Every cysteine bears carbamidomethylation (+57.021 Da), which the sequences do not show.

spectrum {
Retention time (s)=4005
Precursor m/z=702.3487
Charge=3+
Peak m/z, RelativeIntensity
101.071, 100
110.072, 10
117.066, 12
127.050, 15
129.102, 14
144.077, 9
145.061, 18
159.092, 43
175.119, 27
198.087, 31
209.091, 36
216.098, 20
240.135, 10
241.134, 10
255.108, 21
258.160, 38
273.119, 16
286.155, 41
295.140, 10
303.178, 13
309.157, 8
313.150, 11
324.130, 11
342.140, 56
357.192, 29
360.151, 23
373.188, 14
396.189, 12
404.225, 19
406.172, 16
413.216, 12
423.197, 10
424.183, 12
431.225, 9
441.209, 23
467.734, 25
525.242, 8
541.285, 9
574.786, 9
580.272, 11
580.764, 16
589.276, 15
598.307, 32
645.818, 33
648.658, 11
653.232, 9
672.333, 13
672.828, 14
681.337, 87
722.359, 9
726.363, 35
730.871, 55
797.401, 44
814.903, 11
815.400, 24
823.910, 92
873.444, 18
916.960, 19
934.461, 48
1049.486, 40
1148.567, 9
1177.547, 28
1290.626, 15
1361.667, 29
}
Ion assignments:
175.119	y1 +R
303.178	y2 +Q
404.225	y3 +T
541.285	y4 +H
598.307	y5 +G
726.363	y6 +Q
797.401	y7 +A
934.461	y8 +H
467.734	y8++
1049.486	y9 +D
525.242	y9++
1177.547	y10 +Q
589.276	y10++
1290.626	y11 +L
645.818	y11++
1361.667	y12 +A
681.337	y12++
730.871	y13++ +V
823.910	y14++ +W
873.444	y15++ +V
916.960	y16++ +S
145.061	b2 +GS
273.119	b3 +Q
360.151	b4 +S
815.400	b8
286.155	y2-NH3
580.272	y10-H2O++
580.764	y10-NH3++
672.333	y12-H2O++
672.828	y12-NH3++
722.359	y13-NH3++
814.903	y14-H2O++
127.050	b2-H2O
255.108	b3-H2O
342.140	b4-H2O
441.209	b5-H2O
117.066	a2
198.087	internal SQ-H2O
216.098	internal SQ
324.130	internal DHA
357.192	internal WVA
373.188	internal SVW
101.071	imm. Q
110.072	imm. H
159.092	imm. W
Proposed peptide: GSQSVWVALQDHAQGHTQR
Certainty: 99%
Competing matches: nothing close
Molecular formula: C89H137N31O29 | Theoretical neutral mass: 2104.0198 Da | Cleavages seen: 17 of 18 | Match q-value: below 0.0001 | Organism: Chlamydomonas reinhardtii | Order not shown by the fragments: G1-S2

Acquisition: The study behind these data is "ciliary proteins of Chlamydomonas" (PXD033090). The biological material was derived from Chlamydomonas reinhardtii. Sample conditions: strain: 21gr (CC-1690, mt+); genotype: wild type; material: cilia. Enzyme used for proteolysis: trypsin. The mass spectrometer used was Q Exactive HF, with HCD as the fragmentation method.